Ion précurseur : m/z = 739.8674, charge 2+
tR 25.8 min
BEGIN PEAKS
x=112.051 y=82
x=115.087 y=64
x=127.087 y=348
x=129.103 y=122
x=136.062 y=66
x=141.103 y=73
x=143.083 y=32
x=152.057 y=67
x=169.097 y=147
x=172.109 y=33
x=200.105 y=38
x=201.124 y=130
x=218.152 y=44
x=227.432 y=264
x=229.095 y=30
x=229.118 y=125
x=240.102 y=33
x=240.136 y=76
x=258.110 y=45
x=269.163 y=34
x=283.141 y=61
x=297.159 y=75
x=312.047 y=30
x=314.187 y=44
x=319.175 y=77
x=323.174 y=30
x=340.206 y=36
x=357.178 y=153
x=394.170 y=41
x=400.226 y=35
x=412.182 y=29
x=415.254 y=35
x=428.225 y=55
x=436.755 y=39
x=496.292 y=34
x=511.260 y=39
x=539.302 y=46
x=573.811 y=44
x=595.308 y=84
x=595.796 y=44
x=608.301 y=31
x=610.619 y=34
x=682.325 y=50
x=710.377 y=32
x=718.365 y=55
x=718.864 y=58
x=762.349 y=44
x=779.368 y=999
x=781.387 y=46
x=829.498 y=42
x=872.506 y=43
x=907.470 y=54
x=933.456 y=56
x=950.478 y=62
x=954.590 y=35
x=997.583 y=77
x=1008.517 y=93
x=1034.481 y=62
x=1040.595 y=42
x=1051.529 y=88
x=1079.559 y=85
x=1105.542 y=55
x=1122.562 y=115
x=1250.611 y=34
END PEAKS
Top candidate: VEQATK[Carbamyl]PSFESGR
Estimated confidence: highly likely, 90%
Modifications: carbamylation on K6
Chemical formula: C62H99N19O23
Calculated monoisotopic mass: 1477.7161 Da
Intensity explained: 45%
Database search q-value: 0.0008
Protein: RNA-binding motif protein, X chromosome (RBMX, P38159)
Position in protein: 81-93
Organism: Homo sapiens
Measured neutral mass: 1477.720 Da
Labelled peaks: QA-CO internal at 172.109; QA internal at 200.105; a2 at 201.124; b2 at 229.118; EQ-H2O internal at 240.102; EQ internal at 258.110; K[Carbamyl]P internal at 269.163; y3 at 319.175; b3 at 357.178; b4 at 428.225; b5-H2O at 511.260; y6 at 682.325; y7-NH3 at 762.349; y7 at 779.368; y8-NH3 at 933.456; y8 at 950.478; y9-NH3 at 1034.481; y9 at 1051.529; y10-NH3 at 1105.542; y10 at 1122.562; y11 at 1250.611

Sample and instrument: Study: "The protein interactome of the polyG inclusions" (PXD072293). Taxon: Homo sapiens. Conditions of this sample: strain: HEK293T; material: cells; genotype: nuclear polyG-EGFP overexpression; treatment: transfection with polyG-EGFP plasmid; time: 48 hours post transfection; extract: purified sarcosyl-insoluble inclusion fraction. The protein sample was treated with trypsin for digestion. Which instrument and fragmentation? timsTOF Pro and HCD.